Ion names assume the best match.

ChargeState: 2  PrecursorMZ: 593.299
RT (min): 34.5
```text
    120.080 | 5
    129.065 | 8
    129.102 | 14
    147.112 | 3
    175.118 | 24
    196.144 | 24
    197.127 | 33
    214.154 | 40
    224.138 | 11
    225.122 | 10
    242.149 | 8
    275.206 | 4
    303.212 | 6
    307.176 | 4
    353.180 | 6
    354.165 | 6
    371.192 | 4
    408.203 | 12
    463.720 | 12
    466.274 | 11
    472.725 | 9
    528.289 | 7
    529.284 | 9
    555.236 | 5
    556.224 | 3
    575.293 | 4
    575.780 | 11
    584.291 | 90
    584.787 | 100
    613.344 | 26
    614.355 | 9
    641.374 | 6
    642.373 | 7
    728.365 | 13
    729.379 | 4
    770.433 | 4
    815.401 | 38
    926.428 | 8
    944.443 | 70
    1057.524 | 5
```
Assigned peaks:
y1 175.118
y2 303.212
y3 466.274
y4 613.344
y4^2+ 307.176
y5 728.365
y6 815.401
y6^2+ 408.203
y7 944.443
y7^2+ 472.725
y8 1057.524
b2 242.149
b3 371.192
y7-H2O 926.428
y7-H2O^2+ 463.720
b2-H2O 224.138
b2-NH3 225.122
b3-H2O 353.180
b3-NH3 354.165
b5-H2O 555.236
b5-NH3 556.224
a2 214.154
precursor-H2O^2+ 584.291
precursor-NH3^2+ 584.787
immonium F 120.080
Likeliest peptide: QIESDFYKR
Certainty: 99%
Modified residues: none | Calculated monoisotopic mass: 1184.5826 Da | Backbone bonds with an ion: 8 of 8 | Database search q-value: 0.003 | Organism: Caenorhabditis elegans | Measured neutral mass: 1184.583 Da | Peptide ends: one end was not made by the enzyme

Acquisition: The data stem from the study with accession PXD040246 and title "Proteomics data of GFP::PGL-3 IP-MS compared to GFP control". Taxon: Caenorhabditis elegans. Sample details: material: embryos; treatment: heat stress (26 °C); extract: GFP-Trap immunoprecipitation. Proteolytic enzyme: trypsin. These are HCD spectra acquired on Orbitrap Exploris 480.